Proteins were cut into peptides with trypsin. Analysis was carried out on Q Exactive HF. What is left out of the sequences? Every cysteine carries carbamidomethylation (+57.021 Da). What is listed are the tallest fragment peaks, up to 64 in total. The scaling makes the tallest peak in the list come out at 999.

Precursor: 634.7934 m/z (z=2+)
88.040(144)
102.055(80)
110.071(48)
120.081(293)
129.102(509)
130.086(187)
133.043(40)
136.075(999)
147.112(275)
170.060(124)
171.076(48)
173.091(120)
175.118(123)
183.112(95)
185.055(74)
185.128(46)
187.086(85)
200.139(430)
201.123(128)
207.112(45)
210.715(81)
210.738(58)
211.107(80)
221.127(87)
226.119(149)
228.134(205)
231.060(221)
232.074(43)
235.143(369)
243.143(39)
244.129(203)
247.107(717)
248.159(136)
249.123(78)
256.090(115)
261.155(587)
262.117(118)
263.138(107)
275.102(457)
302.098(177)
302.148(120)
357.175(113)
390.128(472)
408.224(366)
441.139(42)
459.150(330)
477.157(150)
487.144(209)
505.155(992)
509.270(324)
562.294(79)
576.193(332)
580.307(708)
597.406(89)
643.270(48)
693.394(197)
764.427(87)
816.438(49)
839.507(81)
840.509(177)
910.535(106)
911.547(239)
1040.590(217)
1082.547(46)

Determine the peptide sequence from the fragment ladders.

With m/z 634.7934 and charge 2+, the precursor has a neutral mass of 1267.572 Da.

y ladder, read from the C-terminal end, beginning with water plus a proton (19.018):
y1 147.112: +128.094 = K
y2 261.155: +114.043 = N
y3 408.224: +147.069 = F
y4 509.270: +101.046 = T
y5 580.307: +71.037 = A
y6 693.394: +113.087 = L/I
y7 764.427: +71.033 = A
Spacing between the final y ion and MH+: 504.15 = residues not identified by this step

b ions read from the N-terminal end; the starting point is a proton (1.007):
b 275.102: +274.095 = residues not identified by this step
b 390.128: +115.026 = D
b 505.155: +115.027 = D
b 576.193: +71.038 = A

What the steps support is <274.095>DDALATFNK; they leave the rest open. Read L as L or I.

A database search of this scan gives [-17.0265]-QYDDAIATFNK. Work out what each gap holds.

[-17.0265]-QY weighs 274.095, for the gap of 274.095.
The peptide's calculated mass is 1267.572 Da.

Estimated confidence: 0.99
Assigned peaks: 88.04 (immonium D) | 120.08 (immonium F) | 129.10 (y(1)-H2O) | 130.09 (y(1)-NH3) | 136.08 (immonium Y) | 147.11 (y(1)) | 173.09 (AT internal) | 185.13 (AI internal) | 221.13 (TF-CO internal) | 231.06 (DD internal) | 243.14 (y(2)-H2O) | 244.13 (y(2)-NH3) | 247.11 (a(2)) | 249.12 (TF internal) | 261.16 (y(2)) | 262.12 (FN internal) | 275.10 (b(2)) | 302.10 (DDA internal) | 390.13 (b(3)) | 408.22 (y(3)) | 477.16 (a(4)) | 487.14 (b(4)-H2O) | 505.16 (b(4)) | 509.27 (y(4)) | 562.29 (y(5)-H2O) | 576.19 (b(5)) | 580.31 (y(5)) | 693.39 (y(6)) | 764.43 (y(7))